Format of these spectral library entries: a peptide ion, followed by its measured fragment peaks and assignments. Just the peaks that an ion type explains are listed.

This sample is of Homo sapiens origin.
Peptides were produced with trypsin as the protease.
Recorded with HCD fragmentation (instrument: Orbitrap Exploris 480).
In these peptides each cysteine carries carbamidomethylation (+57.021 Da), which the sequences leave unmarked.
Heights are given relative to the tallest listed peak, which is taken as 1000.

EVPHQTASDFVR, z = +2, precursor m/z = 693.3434
175.12/230 <y1>; 201.12/171 <a2>; 207.12/85 <internal PH-28>; 229.12/74 <b2>; 235.12/498 <internal PH>;
363.18/95 <internal PHQ>; 421.26/130 <y3>; 530.76/307 <y9^2>; 570.29/101 <y10-18^2>; 570.78/129 <y10-17^2>;
579.29/1000 <y10^2>; 623.32/58 <y5>; 795.40/352 <y7>; 906.43/84 <y8-17>; 923.46/575 <y8>;
1060.51/164 <y9>; 1157.57/178 <y10>
How sure: confident

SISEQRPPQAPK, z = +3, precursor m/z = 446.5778
147.11/124 <y1>; 173.13/1000 <a2>; 201.12/218 <b2>; 226.16/56 <y2-18>; 244.17/313 <y2>;
315.20/58 <y3>; 461.27/79 <y8^2>; 501.24/66 <internal SEQR>; 569.31/641 <y10^2>
How sure: confident

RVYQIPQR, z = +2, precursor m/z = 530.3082
136.08/332 <Imm-Y>; 175.12/996 <y1>; 383.20/287 <y3-17>; 513.31/274 <y4>; 521.80/1000 <precursor-17^2>;
632.39/238 <a5>; 660.39/402 <b5>; 804.44/230 <y6>; 885.50/256 <b7>; 903.51/285 <y7>
How sure: confident

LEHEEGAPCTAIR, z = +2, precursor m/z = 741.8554
175.12/112 <y1>; 215.14/46 <a2>; 239.11/56 <internal EH-28>; 243.14/31 <b2>; 249.10/74 <internal EH-18>;
267.11/258 <internal EH>; 359.24/28 <y3>; 362.18/66 <b3-18>; 378.14/50 <internal EHE-18>; 380.19/341 <b3>;
396.15/88 <internal EHE>; 481.24/61 <a4>; 509.24/180 <b4>; 611.78/51 <y11-18^2>; 620.79/1000 <y11^2>;
638.28/149 <b5>; 676.31/68 <y12-18^2>; 685.31/94 <y12^2>; 695.30/68 <b6>; 717.37/567 <y6>;
732.85/98 <precursor-18^2>; 738.34/39 <a7>; 766.34/218 <b7>; 788.41/107 <y7>; 845.43/500 <y8>;
974.47/659 <y9>; 1085.51/44 <y10-18>; 1103.52/655 <y10>; 1240.58/93 <y11>
How sure: confident

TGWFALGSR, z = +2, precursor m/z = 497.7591
120.08/189 <Imm-F>; 131.08/70 <a2>; 159.08/104 <b2>; 159.09/1000 <Imm-W>; 175.12/75 <y1>;
185.13/29 <internal AL>; 244.11/90 <internal GW>; 302.15/32 <y3-17>; 319.17/153 <y3>; 345.16/172 <b3>;
410.21/73 <y7-17^2>; 432.26/221 <y4>; 492.23/27 <b4>; 503.29/541 <y5>; 650.36/842 <y6>;
836.44/131 <y7>; 893.47/99 <y8>
How sure: confident